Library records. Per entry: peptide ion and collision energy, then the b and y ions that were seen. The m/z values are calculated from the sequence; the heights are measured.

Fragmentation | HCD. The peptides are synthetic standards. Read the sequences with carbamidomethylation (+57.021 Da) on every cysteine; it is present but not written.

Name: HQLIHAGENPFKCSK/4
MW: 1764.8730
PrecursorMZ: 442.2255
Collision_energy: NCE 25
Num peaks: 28
147.113 56 y1
234.145 29 y2
266.125 83 b2
315.180 395 b5++
350.698 94 b6++
379.209 199 b3
383.699 226 y6++
394.175 177 y3
425.536 251 y11+++
440.721 115 y7++
443.730 214 b8++
463.231 32 y12+++
492.293 310 b4
500.752 999 b9++
500.926 65 y13+++
511.586 11 b13+++
522.270 307 y4
533.753 212 y9++
540.596 38 b14+++
543.612 94 y14+++
549.278 39 b10++
569.271 660 y10++
622.812 15 b11++
629.352 16 b5
637.801 156 y11++
669.339 94 y5
694.343 12 y12++
766.392 90 y6

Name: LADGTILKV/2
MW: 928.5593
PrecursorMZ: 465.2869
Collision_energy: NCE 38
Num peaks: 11
118.086 113 y1
185.128 434 b2
246.181 999 y2
300.155 75 b3
359.265 315 y3
458.225 168 b5
472.349 49 y4
571.309 39 b6
630.419 102 y6
745.445 178 y7
816.483 218 y8

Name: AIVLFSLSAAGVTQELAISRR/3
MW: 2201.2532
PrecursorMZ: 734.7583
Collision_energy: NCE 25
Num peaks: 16
175.119 68 y1
185.128 261 b2
284.197 476 b3
397.281 172 b4
544.349 85 b5
615.352 154 y11++
631.381 77 b6
650.870 129 y12++
686.389 274 y13++
729.905 517 y14++
744.465 61 b7
786.447 337 y15++
829.963 848 y16++
903.497 999 y17++
960.039 647 y18++
1009.573 396 y19++

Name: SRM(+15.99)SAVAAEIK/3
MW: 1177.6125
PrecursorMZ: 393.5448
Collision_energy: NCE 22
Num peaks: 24
147.113 56 y1
196.092 9 b3++
230.642 16 y4++
239.608 45 b4++
244.140 10 b2
260.197 144 y2
266.160 97 y5++
275.126 302 b5++
315.695 80 y6++
324.660 74 b6++
351.213 28 y7++
360.179 28 b7++
389.239 68 y3
391.176 37 b3
395.697 6 b8++
460.277 319 y4
478.208 151 b4
531.314 999 y5
546.298 10 y10++
549.245 676 b5
630.382 471 y6
648.313 177 b6
701.419 7 y7
719.350 20 b7

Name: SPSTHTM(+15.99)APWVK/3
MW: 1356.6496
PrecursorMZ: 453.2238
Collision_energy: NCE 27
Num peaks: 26
147.113 251 y1
185.092 245 b2
246.181 84 y2
255.619 9 b5++
265.160 26 y4++
272.124 6 b3
306.143 6 b6++
379.661 6 b7++
415.179 20 b8++
424.720 99 y7++
432.261 8 y3
463.705 42 b9++
493.250 212 y8++
510.231 22 b5
529.313 189 y4
543.774 123 y9++
556.745 24 b10++
587.290 999 y10++
600.350 124 y5
606.279 8 b11++
635.816 407 y11++
747.386 81 y6
829.351 49 b8
848.433 131 y7
985.492 30 y8
1112.483 22 b10

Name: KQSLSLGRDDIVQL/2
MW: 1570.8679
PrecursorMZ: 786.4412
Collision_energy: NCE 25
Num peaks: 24
257.161 62 b2
260.160 285 y2
344.193 28 b3
359.229 101 y3
457.277 61 b4
472.313 21 y4
493.275 12 b9++
544.309 24 b5
550.788 104 b10++
607.330 172 b11++
656.865 481 b12++
720.894 999 b13++
722.394 65 y13++
858.468 14 y7
915.489 97 y8
985.543 45 b9
1028.573 47 y9
1100.569 66 b10
1115.605 110 y10
1213.654 86 b11
1228.690 38 y11
1312.722 191 b12
1315.722 140 y12
1443.780 31 y13

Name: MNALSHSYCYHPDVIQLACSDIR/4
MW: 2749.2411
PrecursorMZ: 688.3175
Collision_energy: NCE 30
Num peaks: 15
175.119 169 y1
246.091 68 b2
288.203 528 y2
317.128 78 b3
325.650 152 y5++
490.262 238 y4
650.293 999 y5
721.330 685 y6
788.819 240 b13++
834.414 341 y7
838.353 541 b14++
894.895 579 b15++
958.925 643 b16++
1015.467 82 b17++
1364.551 76 b11

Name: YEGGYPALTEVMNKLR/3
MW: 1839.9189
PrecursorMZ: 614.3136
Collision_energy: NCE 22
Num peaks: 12
175.119 3 y1
293.113 245 b2
350.135 14 b3
407.156 6 b4
570.219 21 b5
636.361 162 y11++
661.381 4 y5
717.892 31 y12++
746.403 44 y13++
774.914 999 y14++
839.435 140 y15++
990.540 6 y8

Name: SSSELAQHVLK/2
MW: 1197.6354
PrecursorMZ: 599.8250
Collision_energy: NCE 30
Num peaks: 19
147.113 661 y1
175.071 284 b2
260.197 279 y2
359.265 153 y3
391.146 280 b4
404.756 129 y7++
469.277 170 y8++
470.230 77 b9++
496.324 302 y4
512.793 711 y9++
556.309 321 y10++
624.383 236 y5
695.420 999 y6
808.504 730 y7
840.385 273 b8
937.547 205 y8
939.453 180 b9
1024.579 328 y9
1052.537 181 b10

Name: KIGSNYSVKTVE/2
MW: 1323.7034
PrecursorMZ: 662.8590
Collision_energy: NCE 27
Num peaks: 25
148.060 171 y1
242.186 178 b2
247.129 323 y2
299.208 33 b3
348.177 174 y3
375.693 12 b7++
386.240 34 b4
476.271 338 y4
489.274 62 b9++
500.283 63 b5
513.759 9 y9++
539.798 870 b10++
575.340 540 y5
589.332 999 b11++
662.372 221 y6
750.378 100 b7
825.435 48 y7
849.446 546 b8
939.478 36 y8
977.541 475 b9
1026.510 31 y9
1078.589 86 b10
1083.532 318 y10
1177.658 11 b11
1196.616 137 y11

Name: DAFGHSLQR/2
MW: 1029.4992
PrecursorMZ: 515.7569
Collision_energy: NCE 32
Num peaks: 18
175.119 193 y1
187.071 231 b2
303.178 88 y2
320.680 606 y5++
334.140 78 b3
349.191 517 y6++
391.161 35 b4
416.262 160 y3
422.725 882 y7++
458.243 324 y8++
503.294 793 y4
528.220 92 b5
615.252 56 b6
640.353 410 y5
697.374 999 y6
728.336 23 b7
844.442 295 y7
856.395 31 b8

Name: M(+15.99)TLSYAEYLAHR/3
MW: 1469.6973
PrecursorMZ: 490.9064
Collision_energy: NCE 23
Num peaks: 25
156.593 9 y2++
175.119 95 y1
192.111 32 y3++
248.653 106 y4++
249.090 316 b2
312.178 136 y2
330.185 247 y5++
362.174 88 b3
383.215 545 y3
394.706 106 y6++
430.225 295 y7++
449.206 35 b4
496.299 425 y4
511.756 367 y8++
555.272 966 y9++
611.814 999 y10++
659.362 320 y5
662.338 283 y11++
683.307 42 b6
788.405 141 y6
812.349 123 b7
859.442 108 y7
975.413 39 b8
1022.505 24 y8
1109.537 23 y9

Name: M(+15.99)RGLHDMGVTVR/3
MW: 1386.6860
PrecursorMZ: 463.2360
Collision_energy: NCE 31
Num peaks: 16
175.119 249 y1
274.187 34 y2
306.158 257 b5++
361.165 34 b3
363.671 999 b6++
375.235 257 y3
429.191 70 b7++
457.702 147 b8++
474.249 299 b4
474.303 76 y4
507.236 14 b9++
531.325 928 y5
611.308 51 b5
662.365 623 y6
726.335 46 b6
777.392 522 y7